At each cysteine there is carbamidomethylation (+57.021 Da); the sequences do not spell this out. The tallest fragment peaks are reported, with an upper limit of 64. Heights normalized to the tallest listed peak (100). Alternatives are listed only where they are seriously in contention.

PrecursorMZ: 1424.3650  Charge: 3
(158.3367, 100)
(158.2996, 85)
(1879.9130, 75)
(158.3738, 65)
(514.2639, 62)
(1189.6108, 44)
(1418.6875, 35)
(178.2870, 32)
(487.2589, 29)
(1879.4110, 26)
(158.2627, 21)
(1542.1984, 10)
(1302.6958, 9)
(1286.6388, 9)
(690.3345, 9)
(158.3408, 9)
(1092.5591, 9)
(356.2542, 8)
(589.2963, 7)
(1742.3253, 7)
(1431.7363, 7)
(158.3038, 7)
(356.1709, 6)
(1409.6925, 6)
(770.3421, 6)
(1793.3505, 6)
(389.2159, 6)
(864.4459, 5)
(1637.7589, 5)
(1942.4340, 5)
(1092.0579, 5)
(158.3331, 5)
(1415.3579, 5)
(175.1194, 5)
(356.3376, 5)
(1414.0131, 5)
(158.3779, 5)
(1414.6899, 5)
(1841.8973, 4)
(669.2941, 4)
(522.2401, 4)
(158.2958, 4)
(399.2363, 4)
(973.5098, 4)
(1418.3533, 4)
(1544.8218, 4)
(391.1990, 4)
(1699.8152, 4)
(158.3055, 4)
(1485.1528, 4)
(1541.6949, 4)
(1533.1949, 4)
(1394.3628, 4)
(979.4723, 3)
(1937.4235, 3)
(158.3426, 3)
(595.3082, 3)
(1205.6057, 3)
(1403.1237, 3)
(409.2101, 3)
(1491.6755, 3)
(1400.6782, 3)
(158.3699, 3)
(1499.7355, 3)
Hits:
1. RIEDGINQVQCSVAEYPEAITYLLEQYDRVEAEE[Methyl]AR	35%
2. other	65%
Precursor neutral mass: 4270.073 Da
Annotated peaks: 175.1194 y1; 389.2159 y3; 589.2963 y5; 409.2101 y7 2+; 973.5098 y8; 487.2589 y8 2+; 690.3345 y11 2+; 1092.0579 y18 2+; 1286.6388 y21 2+; 1879.4110 y32 2+; 399.2363 b3; 514.2639 b4; 1499.7355 b13; 1699.8152 b15; 1841.8973 b31 2+; 1491.6755 y12-NH3; 1879.9130 y15-H2O; 391.1990 b7-NH3 2+; 1418.3533 precursor-H2O 3+; 1418.6875 precursor-NH3 3+; 1092.5591 y18 2+ isotope

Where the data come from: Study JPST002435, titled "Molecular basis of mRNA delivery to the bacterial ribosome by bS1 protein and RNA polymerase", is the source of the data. Sample species: Escherichia coli. Recorded for this sample: fraction: peptide SEC fraction 5. The proteins underwent trypsin digestion. Run on Orbitrap Fusion Lumos, fragmented with HCD.